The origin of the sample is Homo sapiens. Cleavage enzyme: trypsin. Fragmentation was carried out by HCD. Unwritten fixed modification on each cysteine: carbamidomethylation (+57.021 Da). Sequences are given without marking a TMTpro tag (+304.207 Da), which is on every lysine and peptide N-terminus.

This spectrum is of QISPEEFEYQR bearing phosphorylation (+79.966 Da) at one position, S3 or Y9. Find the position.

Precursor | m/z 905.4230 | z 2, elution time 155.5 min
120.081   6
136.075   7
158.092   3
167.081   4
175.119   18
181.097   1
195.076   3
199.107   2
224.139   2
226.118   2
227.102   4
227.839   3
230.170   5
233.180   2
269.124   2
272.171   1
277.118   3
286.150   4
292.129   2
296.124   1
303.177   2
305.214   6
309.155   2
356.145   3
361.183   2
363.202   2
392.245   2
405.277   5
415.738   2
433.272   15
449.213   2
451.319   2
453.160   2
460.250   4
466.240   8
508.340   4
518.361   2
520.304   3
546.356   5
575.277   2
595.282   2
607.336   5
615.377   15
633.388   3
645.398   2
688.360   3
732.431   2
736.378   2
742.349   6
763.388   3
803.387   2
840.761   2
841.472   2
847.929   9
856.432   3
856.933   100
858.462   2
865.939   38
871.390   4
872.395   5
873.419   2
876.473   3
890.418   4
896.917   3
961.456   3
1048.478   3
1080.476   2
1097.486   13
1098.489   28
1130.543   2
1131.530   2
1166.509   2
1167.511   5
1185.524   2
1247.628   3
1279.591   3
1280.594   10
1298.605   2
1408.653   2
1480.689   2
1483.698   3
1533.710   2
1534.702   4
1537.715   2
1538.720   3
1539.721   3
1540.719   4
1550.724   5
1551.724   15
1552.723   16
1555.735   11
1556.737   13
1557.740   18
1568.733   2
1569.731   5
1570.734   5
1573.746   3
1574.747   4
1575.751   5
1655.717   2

QIS(+79.97)PEEFEYQR, with S3 as the site. S3 fits y3 at 466.240, y5 at 742.349 and y8 at 1097.486; the alternative, Y9, fails to.

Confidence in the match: secure
Explained peaks:
ion	m/z
y1	175.119
y2	303.177
y3	466.240
y4	595.282
y5	742.349
y6	871.390
y8	1097.486
b1	433.272
b2	546.356
y1-NH3	158.092
y2-NH3	286.150
y3-NH3	449.213
y9-H3PO4	1166.509
y10-H3PO4	1279.591
b3-H3PO4	615.377
b5-H3PO4	841.472
a1	405.277
a2	518.361
parent-H3PO4^2+	856.432
int(PEE)	356.145
immonium F	120.081
immonium Y	136.075
whole tag	305.214